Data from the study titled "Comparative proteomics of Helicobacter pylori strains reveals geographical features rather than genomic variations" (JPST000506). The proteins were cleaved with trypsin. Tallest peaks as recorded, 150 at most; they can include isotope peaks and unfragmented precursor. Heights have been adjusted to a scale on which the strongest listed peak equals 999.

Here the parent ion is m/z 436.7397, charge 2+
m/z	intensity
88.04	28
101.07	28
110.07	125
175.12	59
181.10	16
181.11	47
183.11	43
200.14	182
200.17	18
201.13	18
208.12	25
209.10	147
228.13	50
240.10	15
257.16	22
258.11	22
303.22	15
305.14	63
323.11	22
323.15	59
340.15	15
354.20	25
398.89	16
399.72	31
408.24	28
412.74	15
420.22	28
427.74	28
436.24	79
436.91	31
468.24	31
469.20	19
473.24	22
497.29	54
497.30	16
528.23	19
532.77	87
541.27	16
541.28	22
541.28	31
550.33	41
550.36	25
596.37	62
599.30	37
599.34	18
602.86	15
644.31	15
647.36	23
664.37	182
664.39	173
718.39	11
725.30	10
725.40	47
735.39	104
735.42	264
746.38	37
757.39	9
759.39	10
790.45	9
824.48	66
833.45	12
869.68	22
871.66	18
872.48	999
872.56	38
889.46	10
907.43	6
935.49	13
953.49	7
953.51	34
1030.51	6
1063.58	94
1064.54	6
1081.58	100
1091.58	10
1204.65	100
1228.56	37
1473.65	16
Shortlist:
- HANIYVR, secure, 98%
Molecular formula: C39H61N13O10 | Order taken from the database: I4-Y5
Labelled peaks: 175.12 y1, 550.33 y4, 664.37 y5, 735.42 y6, 209.10 b2, 323.15 b3, 599.30 b5, 257.16 y2-NH3, 420.22 y3-NH3, 718.39 y6-NH3, 305.14 b3-H2O, 181.11 a2, 427.74 p-H2O 2+, 872.48 p, 110.07 imm. H